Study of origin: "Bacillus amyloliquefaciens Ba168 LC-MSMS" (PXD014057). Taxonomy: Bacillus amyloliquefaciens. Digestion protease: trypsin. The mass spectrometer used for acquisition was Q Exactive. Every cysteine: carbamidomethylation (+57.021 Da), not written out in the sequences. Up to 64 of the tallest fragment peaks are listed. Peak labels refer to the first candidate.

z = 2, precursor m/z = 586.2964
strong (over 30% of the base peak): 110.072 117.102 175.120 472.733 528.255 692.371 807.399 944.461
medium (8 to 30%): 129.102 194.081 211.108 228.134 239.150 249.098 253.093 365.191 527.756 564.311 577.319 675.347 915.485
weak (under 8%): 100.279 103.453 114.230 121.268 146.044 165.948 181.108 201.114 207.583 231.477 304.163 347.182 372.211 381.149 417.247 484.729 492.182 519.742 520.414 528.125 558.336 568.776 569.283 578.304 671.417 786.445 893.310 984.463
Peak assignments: 110.072 is immonium H, 175.120 is y1, 211.108 is b2-NH3, 228.134 is b2, 253.093 is int. HD, 304.163 is y2, 347.182 is b3-H2O, 365.191 is b3, 381.149 is int. QHD, 417.247 is y3, 472.733 is y7^2+, 527.756 is y8-H2O^2+, 528.255 is y8-NH3^2+, 564.311 is y4, 675.347 is y5-NH3, 692.371 is y5, 807.399 is y6, 944.461 is y7
Rank 1: VQHDQFIER
Conf.: 0.99
Mods: none | Elemental formula: C51H78N16O16 | Theoretical neutral mass: 1170.5782 Da | Error: +0.1 ppm | Explained intensity: 72% | Bonds covered: 7 of 8 | Order not fixed by the main ion series: V1-Q2
Probable co-eluting peptide: QKEDIIQAAR, charge 2, m/z 586.32; its peaks: 558.336 is y5, 671.417 is y6, 786.445 is y7, 915.485 is y8